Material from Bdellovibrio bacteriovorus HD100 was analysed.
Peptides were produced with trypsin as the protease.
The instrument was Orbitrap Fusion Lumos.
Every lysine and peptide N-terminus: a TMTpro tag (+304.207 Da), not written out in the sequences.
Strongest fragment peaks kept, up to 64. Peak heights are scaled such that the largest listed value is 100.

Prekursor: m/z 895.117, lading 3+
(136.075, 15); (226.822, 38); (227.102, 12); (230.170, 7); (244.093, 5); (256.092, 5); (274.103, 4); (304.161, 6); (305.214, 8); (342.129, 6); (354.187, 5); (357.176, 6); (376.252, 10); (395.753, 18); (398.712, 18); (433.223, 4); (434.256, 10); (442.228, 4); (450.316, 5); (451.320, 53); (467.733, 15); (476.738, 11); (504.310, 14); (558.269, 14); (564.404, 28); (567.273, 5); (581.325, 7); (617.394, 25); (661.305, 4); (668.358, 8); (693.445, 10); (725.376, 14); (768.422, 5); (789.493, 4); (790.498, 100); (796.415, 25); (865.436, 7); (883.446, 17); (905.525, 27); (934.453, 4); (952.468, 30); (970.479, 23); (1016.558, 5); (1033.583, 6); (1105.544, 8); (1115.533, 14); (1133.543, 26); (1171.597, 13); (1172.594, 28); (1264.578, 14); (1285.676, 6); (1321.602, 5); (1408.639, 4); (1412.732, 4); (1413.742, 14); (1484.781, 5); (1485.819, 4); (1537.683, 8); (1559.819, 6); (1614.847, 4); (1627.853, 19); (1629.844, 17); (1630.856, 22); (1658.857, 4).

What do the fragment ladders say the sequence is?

For precursor m/z 895.117 and charge 3+: neutral mass 2682.329 Da.

y fragments, read from the C-terminus, starting with one water and one proton (19.018):
y1 451.320: +432.302 = K(+304.21)
y2 564.404: +113.084 = L/I
y3 693.445: +129.041 = E
y4 790.498: +97.053 = P
y5 905.525: +115.027 = D
y6 1033.583: +128.058 = Q
Last y ion to whole peptide (MH+): 1649.75 = residues not identified by this step

b series read N-terminus first; origin at a proton (1.007):
b1 434.256: +433.249 = E with the terminal +304.21
b2 581.325: +147.069 = F
b3 668.358: +87.033 = S
b4 725.376: +57.018 = G
b5 796.415: +71.039 = A
b6 883.446: +87.031 = S
b7 970.479: +87.033 = S
b8 1133.543: +163.064 = Y
b9 1264.578: +131.035 = M
b10 1321.602: +57.024 = G
b11 1408.639: +87.037 = S
b12 1537.683: +129.044 = E

Joining the ladders at b 1537.683 and y 1033.583: 113.08 = L/I

Matched to EFSGASSYMGSELQDPEIK, 2682.334 Da calc. The ladders do not distinguish L from I.

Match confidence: very strong
Explained peaks: y1 +K 451.320; y2 +I 564.404; y3 +E 693.445; y4 +P 790.498; y4++ 395.753; y5 +D 905.525; y6 +Q 1033.583; b1 +E 434.256; b2 +F 581.325; b3 +S 668.358; b4 +G 725.376; b5 +A 796.415; b6 +S 883.446; b7 +S 970.479; b8 +Y 1133.543; b9 +M 1264.578; b10 +G 1321.602; b11 +S 1408.639; b12 +E 1537.683; y6-NH3 1016.558; b6-H2O 865.436; b7-H2O 952.468; b8-H2O 1115.533; a5 768.422; a8 1105.544; int. PE 227.102; int. QD 244.093; int. GSE-H2O 256.092; int. GSE 274.103; int. DPE 342.129; int. LQD 357.176; imm. Y 136.075; tag ion 305.214
Likely interfering peptide: AGALPASLEQLEER (2+, m/z 894.49): y2 304.161; b3 504.310; b4 617.394; y10 1171.597; y13 1412.732